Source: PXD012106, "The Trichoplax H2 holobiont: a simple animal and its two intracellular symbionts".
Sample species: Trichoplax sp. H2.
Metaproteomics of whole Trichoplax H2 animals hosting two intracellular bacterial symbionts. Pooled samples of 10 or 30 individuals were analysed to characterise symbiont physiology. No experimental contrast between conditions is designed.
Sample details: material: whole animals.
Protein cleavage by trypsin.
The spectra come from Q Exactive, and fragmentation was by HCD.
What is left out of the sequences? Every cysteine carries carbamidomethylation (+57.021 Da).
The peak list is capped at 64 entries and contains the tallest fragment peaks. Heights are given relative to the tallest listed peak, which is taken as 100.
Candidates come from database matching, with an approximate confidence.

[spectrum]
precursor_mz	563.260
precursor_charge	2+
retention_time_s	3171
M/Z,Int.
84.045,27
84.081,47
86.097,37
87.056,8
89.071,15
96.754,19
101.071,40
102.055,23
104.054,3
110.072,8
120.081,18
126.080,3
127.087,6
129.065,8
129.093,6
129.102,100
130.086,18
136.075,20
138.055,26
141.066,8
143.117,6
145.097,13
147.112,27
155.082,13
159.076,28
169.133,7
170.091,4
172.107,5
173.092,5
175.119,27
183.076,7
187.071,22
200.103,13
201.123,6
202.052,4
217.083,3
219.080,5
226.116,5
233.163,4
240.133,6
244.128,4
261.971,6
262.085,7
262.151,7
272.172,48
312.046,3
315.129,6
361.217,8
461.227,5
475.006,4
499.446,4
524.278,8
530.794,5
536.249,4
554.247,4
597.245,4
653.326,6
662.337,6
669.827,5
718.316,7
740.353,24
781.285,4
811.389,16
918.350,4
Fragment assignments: 175.119: y1 | 262.151: y2 | 361.217: y3 | 524.278: y4 | 653.326: y5 | 740.353: y6 | 811.389: y7 | 187.071: b2 | 315.129: b3 | 461.227: y8-18(2+) | 159.076: a2 | 554.247: precursor-18(2+) | 84.045: imm. E-18 | 101.071: imm. Q | 102.055: imm. E | 136.075: imm. Y
Proposed peptide: GEQASEYVSR
Probability: 0.99
Mods: none
Elemental formula: C46H72N14O19
Calculated monoisotopic mass: 1124.5098 Da
Cleavages seen: 8 of 9
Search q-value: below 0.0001
Protein: non-specific serine/threonine protein kinase (TRIADDRAFT_51134, B3SCA2)
Residues: 115-124
Precursor neutral mass: 1124.505 Da
Order not fixed by the main ion series: G1-E2